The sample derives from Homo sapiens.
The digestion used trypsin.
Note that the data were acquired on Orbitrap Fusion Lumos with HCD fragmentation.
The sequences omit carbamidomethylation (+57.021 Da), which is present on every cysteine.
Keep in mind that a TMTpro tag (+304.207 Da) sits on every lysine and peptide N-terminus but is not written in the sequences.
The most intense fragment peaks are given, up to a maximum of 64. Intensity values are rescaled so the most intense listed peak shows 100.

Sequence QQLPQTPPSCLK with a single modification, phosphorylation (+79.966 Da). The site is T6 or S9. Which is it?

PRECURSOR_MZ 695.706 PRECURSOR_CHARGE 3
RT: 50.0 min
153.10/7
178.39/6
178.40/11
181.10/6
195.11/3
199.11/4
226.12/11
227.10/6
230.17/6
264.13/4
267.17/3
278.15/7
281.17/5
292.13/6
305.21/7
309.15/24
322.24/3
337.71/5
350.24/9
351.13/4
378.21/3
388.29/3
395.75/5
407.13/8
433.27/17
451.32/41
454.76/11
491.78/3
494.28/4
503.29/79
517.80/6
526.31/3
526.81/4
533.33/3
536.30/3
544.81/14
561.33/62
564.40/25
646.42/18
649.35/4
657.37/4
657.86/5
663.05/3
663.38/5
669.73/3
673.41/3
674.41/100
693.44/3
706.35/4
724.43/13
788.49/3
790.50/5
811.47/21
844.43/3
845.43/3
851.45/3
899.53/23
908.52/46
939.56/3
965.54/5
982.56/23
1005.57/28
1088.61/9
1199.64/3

QQLPQT[Phospho]PPSCLK, with T6 as the site. Putting the modification on T6 matches y6(2+) at 503.29, y5 at 908.52 and y6 at 1005.57; putting it on S9 does not.

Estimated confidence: high, 99%
Peak annotations: 674.41: b3, 503.29: y6(2+), 561.33: b2, 908.52: y5, 451.32: y1, 1005.57: y6, 564.40: y2, 982.56: b6-H3PO4, 899.53: b5, 811.47: y4, 646.42: a3, 433.27: b1, 544.81: y7-H3PO4(2+), 724.43: y3, 454.76: y5(2+), 226.12: int(PQ), 1088.61: y7-H3PO4, 407.13: int(PQT[Phospho]), 305.21: whole tag, 663.38: prec-H3PO4(3+) isotope, 657.37: y9-H3PO4(2+), 706.35: y9(2+), 494.28: y6-H2O(2+), 533.33: a2, 663.05: prec-H3PO4(3+), 195.11: int(PP)